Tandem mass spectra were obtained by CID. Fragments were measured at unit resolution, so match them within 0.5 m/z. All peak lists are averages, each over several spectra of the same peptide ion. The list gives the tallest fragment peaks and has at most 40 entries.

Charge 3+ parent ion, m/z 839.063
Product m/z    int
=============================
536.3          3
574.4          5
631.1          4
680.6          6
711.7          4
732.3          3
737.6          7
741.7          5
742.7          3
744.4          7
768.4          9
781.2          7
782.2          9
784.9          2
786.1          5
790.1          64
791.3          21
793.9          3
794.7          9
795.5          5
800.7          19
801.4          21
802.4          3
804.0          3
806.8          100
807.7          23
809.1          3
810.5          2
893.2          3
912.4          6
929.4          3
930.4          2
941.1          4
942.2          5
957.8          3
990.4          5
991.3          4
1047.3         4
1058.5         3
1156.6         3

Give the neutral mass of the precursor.
2514.167 Da. Working: subtract the proton mass 1.00728 from the m/z, then multiply by 3.

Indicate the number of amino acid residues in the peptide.
The peptide is 22 residues long.

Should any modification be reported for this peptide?
Yes. Present: phosphorylation on S19.

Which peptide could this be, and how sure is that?
#1 DGLHISEGSHNLVNIVNDS(ph)MKR [secure]

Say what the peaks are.
536.3 [b5], 574.4 [b11++], 732.3 [y6-H3PO4], 768.4 [y21-H3PO4+++], 793.9 [b15++], 794.7 [y21-H2O+++], 800.7 [y21+++], 801.4 [y13-H2O++], 806.8 [precursor-H3PO4+++], 810.5 [y13++], 929.4 [y7], 990.4 [y17++], 1156.6 [y9]

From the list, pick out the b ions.
b5, b11 and b15.

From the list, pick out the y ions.
y7, y9, y13, y17 and y21.